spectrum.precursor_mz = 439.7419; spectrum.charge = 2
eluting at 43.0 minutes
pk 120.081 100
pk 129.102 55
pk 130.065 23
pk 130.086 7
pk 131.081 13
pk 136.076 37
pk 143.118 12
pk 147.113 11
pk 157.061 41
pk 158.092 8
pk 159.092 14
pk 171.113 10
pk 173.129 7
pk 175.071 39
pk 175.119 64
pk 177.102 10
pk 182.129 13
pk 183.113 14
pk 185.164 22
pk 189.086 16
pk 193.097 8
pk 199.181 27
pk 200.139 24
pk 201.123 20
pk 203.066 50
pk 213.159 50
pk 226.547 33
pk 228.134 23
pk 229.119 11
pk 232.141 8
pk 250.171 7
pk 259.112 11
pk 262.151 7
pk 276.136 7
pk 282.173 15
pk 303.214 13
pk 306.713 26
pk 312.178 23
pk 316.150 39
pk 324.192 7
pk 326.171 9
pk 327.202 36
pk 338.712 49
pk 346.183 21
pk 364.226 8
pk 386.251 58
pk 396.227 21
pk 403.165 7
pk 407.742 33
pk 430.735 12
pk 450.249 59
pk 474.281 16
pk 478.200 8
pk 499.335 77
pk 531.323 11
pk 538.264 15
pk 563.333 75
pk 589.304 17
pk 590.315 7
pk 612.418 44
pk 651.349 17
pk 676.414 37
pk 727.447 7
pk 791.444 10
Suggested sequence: SDLIM[Oxidation]KR
Confidence: very strong
Formula: C36H67N11O12S
Error: +0.1 ppm
Share of listed intensity explained: 48%
Backbone bonds with an ion: 6 of 6
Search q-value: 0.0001
Source protein: Cell division protein FtsZ (ftsZ, H9UAH5)
Precursor neutral mass: 877.469 Da
Peptide ends: one end was not made by the enzyme
Stretches of unproven order: none
Assignments: {"y1-NH3": 158.092, "a2": 175.071, "y1": 175.119, "b2": 203.066, "y4-CH4SO^2": 250.171, "y4^2": 282.173, "y2": 303.214, "y5-CH4SO^2": 306.713, "b3": 316.150, "y5^2": 338.712, "y6-CH4SO^2": 364.226, "y3-CH4SO": 386.251, "y6^2": 396.227, "parent-CH4SO^2": 407.742, "parent-H2O^2": 430.735, "y3": 450.249, "y4-CH4SO": 499.335, "y4": 563.333, "y5-CH4SO": 612.418, "y5": 676.414, "y6-CH4SO": 727.447, "y6": 791.444}

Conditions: Sample from Fervidobacterium pennivorans DSM 9078. Recorded for this sample: strain: DSM 9078; genome: CP003260. Enzymatic digestion was performed using trypsin. Tandem mass spectra were obtained on Orbitrap Exploris 480.